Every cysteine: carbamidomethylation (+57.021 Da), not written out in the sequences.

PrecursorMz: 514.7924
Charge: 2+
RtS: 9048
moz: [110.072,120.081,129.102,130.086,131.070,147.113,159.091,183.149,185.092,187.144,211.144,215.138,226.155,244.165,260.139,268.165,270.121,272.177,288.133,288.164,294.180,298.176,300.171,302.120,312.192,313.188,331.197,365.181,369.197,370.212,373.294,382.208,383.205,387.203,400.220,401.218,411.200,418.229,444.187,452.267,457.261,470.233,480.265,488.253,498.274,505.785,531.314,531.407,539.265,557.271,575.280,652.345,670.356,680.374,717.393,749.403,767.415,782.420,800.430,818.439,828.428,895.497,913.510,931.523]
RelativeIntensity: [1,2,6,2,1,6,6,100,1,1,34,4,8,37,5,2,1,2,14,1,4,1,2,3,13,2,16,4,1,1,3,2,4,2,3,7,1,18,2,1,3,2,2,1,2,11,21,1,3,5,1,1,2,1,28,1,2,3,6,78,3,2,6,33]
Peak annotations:
- 147.113: y1 +K
- 244.165: y2 +P
- 331.197: y3 +S
- 418.229: y4 +S
- 531.314: y5 +L
- 717.393: y6 +W
- 818.439: y7 +T
- 931.523: y8 +L
- 211.144: b2 +PL
- 312.192: b3 +T
- 498.274: b4 +W
- 129.102: y1-18
- 130.086: y1-17
- 226.155: y2-18
- 313.188: y3-18
- 400.220: y4-18
- 800.430: y7-18
- 913.510: y8-18
- 457.261: y8-18^2+
- 294.180: b3-18
- 480.265: b4-18
- 680.374: b6-18
- 767.415: b7-18
- 183.149: a2
- 505.785: precursor-18^2+
- 185.092: SP internal
- 187.144: LT-28 internal
- 215.138: LT internal
- 260.139: TW-28 internal
- 270.121: TW-18 internal
- 272.177: WL-28 internal
- 288.133: TW internal
- 300.171: WL internal
- 383.205: LTW-18 internal
- 387.203: WLS internal
- 401.218: LTW internal
- 488.253: TWLS internal
- 159.091: imm(W)
Sequence: PLTWLSSPK (0.99)
Modified residues: none | Calculated mass: 1027.5702 Da | Mass error: +0.0 ppm | Matched intensity: 90% | Bond coverage: 8 of 8 | Measured neutral mass: 1027.570 Da | Residues the ladder does not order: none

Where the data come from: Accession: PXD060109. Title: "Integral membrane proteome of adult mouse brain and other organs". Species of origin: Mus musculus. Proteins were digested with trypsin.